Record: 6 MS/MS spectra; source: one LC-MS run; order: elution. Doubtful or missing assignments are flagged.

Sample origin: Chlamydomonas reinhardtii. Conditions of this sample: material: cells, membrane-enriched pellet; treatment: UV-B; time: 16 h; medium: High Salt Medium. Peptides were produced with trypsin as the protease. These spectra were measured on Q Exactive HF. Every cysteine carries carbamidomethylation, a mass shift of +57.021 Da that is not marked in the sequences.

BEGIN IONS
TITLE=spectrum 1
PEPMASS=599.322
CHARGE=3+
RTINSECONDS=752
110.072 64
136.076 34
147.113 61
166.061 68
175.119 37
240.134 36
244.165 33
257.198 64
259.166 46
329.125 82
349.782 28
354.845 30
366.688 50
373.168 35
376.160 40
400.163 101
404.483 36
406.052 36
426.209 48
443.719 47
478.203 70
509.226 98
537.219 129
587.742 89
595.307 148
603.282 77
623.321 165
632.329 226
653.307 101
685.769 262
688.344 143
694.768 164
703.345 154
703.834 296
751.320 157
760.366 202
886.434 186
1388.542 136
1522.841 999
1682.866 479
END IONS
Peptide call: LCGAEVRPVHSGTATLK
Estimated confidence: long shot
Peak assignments: 110.072 -> H immonium, 147.113 -> y1, 623.321 -> b12-18^2, 632.329 -> b12^2, 760.366 -> b15-17^2, 1522.841 -> y15, 1682.866 -> y16

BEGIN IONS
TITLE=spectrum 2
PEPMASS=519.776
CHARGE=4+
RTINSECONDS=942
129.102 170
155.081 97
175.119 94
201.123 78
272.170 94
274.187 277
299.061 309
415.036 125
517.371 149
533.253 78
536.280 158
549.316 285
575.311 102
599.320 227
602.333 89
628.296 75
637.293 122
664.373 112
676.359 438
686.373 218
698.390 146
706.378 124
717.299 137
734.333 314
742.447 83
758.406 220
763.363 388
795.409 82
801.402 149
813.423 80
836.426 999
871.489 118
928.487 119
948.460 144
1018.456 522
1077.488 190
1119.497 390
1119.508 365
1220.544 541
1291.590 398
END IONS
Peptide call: LSQKVDSIKETLSNEEQK
Estimated confidence: very likely
Peak assignments: 129.102 -> y1-18, 201.123 -> b2, 533.253 -> y4, 717.299 -> y6-17, 734.333 -> y6, 758.406 -> b7, 801.402 -> y14-18^2, 871.489 -> b8, 948.460 -> y8, 1077.488 -> y9

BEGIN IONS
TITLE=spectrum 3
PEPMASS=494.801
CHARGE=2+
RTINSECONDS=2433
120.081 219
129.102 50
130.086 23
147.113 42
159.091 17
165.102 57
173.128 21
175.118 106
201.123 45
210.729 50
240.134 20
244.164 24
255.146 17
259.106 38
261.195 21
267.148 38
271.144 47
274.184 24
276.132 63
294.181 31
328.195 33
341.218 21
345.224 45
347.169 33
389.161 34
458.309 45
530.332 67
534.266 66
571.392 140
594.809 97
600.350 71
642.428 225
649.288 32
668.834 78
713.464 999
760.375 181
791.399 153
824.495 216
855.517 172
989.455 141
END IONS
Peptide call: FQAALLAVR
Estimated confidence: near certain
Protein match: Dynein regulatory complex protein 10 (DRC10, A8J0N6)
Location: 310-318
Peak assignments: 120.081 -> F immonium, 175.118 -> y1, 259.106 -> b2-17, 274.184 -> y2, 276.132 -> b2, 328.195 -> y3-17, 345.224 -> y3, 347.169 -> b3, 458.309 -> y4, 571.392 -> y5, 642.428 -> y6, 713.464 -> y7, 824.495 -> y8-17

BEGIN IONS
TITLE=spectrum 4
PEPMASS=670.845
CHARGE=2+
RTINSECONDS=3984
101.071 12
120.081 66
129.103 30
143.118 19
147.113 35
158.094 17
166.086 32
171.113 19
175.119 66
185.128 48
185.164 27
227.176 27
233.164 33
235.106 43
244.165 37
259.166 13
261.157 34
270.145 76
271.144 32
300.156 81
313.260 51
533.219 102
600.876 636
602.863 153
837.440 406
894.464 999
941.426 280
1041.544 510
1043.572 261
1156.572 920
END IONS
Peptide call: LADFGSSDLFLR
Estimated confidence: very likely
Protein match: S1 motif domain-containing protein (CHLRE_09g403182v5, A0A2K3DF59)
Location: 797-808
Peak assignments: 120.081 -> F immonium, 158.094 -> y1-17, 175.119 -> y1, 185.128 -> b2, 300.156 -> b3, 837.440 -> y7, 894.464 -> y8, 1041.544 -> y9, 1156.572 -> y10

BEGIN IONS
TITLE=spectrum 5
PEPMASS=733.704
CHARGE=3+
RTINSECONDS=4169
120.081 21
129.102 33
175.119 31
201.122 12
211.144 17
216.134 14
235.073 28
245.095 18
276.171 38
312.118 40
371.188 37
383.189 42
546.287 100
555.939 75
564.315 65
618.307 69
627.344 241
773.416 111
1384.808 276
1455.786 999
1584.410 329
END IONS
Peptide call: [-17.0265]-QEAVSM[+15.9949]VPPLFLDVQPHHR
Estimated confidence: very likely
Protein match: SAM-dependent MTase RsmB/NOP-type domain-containing protein (CHLRE_03g179860v5, A0A2K3DXQ0)
Location: 162-180
Peak assignments: 120.081 -> F immonium, 175.119 -> y1, 211.144 -> internal PL, 235.073 -> internal SM[+15.9949], 312.118 -> b3, 546.287 -> y4, 773.416 -> y6, 1455.786 -> y12

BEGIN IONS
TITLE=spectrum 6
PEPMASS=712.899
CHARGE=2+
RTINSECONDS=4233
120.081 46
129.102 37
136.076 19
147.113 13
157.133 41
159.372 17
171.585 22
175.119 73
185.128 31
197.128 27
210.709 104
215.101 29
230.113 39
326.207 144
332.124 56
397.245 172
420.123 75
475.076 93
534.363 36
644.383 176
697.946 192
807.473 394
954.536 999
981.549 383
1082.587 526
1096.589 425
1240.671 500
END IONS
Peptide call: ALGTGAFGSVLLYR
Estimated confidence: very likely
Protein match: Uncharacterized protein (CHLRE_02g075900v5, A8IA26)
Location: 24-37
Peak assignments: 120.081 -> F immonium, 136.076 -> Y immonium, 157.133 -> a2, 175.119 -> y1, 185.128 -> b2, 230.113 -> internal TGA, 807.473 -> y7, 954.536 -> y8, 1082.587 -> y10, 1240.671 -> y12